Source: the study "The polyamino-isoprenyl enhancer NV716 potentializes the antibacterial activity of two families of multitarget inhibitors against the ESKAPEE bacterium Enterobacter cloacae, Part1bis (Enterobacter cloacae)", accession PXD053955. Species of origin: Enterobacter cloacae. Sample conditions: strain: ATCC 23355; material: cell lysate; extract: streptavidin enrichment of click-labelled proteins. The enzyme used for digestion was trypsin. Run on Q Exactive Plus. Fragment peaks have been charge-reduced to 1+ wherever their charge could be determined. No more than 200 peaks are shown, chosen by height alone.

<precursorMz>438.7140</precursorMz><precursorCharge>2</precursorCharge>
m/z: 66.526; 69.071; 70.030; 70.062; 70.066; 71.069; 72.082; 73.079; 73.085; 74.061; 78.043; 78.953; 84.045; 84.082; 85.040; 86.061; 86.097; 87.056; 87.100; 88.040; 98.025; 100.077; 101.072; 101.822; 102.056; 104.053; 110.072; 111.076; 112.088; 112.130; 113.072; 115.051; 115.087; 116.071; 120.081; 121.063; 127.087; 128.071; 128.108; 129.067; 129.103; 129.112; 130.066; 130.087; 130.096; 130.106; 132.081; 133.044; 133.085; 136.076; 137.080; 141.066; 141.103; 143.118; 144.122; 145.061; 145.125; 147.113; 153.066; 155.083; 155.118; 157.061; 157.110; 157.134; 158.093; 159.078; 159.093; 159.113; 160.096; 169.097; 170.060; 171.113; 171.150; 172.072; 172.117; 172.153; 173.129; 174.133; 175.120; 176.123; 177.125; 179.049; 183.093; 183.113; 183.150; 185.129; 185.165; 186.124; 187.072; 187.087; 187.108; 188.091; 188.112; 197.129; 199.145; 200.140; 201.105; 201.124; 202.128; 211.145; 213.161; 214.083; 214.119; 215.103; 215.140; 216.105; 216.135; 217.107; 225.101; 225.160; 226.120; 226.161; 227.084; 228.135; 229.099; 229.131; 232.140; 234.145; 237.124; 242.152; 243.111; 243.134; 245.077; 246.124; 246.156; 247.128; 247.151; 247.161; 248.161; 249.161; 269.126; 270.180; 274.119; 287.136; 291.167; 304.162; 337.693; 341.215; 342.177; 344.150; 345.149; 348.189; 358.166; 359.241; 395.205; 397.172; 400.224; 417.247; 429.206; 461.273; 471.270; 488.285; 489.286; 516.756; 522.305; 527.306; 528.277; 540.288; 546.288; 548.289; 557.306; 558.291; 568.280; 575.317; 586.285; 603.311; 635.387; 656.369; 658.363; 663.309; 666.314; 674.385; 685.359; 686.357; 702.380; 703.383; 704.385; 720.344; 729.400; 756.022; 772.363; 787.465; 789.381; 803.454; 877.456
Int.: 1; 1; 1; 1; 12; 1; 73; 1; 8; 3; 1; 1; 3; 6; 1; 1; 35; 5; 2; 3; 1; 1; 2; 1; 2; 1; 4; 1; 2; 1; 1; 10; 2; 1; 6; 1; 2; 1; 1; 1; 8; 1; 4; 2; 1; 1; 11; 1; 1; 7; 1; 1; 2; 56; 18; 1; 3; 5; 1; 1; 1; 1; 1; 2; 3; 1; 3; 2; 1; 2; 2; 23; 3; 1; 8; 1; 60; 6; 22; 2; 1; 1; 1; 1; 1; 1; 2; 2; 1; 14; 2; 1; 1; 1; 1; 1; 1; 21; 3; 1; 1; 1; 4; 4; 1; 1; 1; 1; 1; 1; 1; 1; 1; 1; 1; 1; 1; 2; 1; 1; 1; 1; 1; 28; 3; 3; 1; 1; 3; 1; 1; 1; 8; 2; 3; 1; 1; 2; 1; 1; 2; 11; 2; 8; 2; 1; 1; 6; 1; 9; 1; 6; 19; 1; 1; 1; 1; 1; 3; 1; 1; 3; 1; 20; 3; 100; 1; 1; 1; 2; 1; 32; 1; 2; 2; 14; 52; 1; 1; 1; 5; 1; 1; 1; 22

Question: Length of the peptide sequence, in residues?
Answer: Residues: 7.

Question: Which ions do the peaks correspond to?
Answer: 175.120 y1 +R | 304.162 y2 +E | 417.247 y3 +I | 546.288 y4 +E | 603.311 y5 +G | 274.119 b2 +SW | 157.110 y1-H2O | 158.093 y1-NH3 | 287.136 y2-NH3 | 400.224 y3-NH3 | 528.277 y4-H2O | 586.285 y5-NH3 | 772.363 y6-NH3 | 246.124 a2 | 84.045 immonium E-H2O | 86.097 immonium L/I | 102.056 immonium E | 112.088 immonium R-NH3 | 129.112 immonium R | 159.093 immonium W | 87.100 immonium L/I isotope | 160.096 immonium W isotope | 176.123 y1 isotope | 177.125 y1 2nd isotope | 247.128 a2 isotope

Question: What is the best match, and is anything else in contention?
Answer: SWGEIER (99%)

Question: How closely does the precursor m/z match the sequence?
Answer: Theoretical m/z = 438.7141, thus error = -0.3 ppm.